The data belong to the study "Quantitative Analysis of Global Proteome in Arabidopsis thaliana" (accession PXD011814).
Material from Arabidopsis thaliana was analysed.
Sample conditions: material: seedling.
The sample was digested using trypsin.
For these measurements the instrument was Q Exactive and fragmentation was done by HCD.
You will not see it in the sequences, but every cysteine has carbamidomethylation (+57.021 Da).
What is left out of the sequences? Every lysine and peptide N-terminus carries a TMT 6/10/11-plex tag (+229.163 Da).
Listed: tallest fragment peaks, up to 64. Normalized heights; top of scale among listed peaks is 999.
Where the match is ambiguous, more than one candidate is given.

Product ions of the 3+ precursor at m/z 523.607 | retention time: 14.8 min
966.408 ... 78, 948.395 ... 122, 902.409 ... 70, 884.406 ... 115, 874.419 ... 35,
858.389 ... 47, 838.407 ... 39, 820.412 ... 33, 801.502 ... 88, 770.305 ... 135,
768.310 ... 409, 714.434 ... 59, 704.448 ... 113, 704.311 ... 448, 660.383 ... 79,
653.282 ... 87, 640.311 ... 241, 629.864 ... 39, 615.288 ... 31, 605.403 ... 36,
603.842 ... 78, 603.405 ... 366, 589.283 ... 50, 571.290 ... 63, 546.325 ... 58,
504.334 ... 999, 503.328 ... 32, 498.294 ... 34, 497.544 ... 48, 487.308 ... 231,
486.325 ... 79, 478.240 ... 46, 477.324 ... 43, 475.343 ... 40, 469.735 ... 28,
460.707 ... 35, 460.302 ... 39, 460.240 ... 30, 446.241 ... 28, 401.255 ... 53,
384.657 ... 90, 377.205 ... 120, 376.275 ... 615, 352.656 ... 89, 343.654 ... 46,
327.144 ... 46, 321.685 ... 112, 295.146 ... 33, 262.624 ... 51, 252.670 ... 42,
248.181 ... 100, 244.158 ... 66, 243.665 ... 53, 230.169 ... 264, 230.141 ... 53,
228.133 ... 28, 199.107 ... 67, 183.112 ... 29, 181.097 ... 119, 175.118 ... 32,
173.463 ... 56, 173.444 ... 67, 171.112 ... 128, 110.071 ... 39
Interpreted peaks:
504.334: y2
376.275: y1
704.311: b4-64
768.310: b4
603.405: y3
230.169: tag ion
487.308: y2-17
171.112: int(PT-28)
948.395: b6-18
377.205: b1
181.097: int(PT-18)
704.448: y4
801.502: y5
653.282: b3
486.325: y2-18
966.408: b6
902.409: b6-64
199.107: int(PT)
244.158: y2-17^2+
401.255: y5^2+
589.283: b3-64
252.670: y2^2+
460.240: b2-64
228.133: int(VQ)
First choice: M(ox)M(ox)EDPTVQK
Chance of being right: 99%
Elemental formula: C60[13C]8H115N13[15N]2O22S2
Monoisotopic mass: 1567.7992 Da
Matched intensity: 66%
Bond coverage: 7 of 8
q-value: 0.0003
Observed mass: 1567.799 Da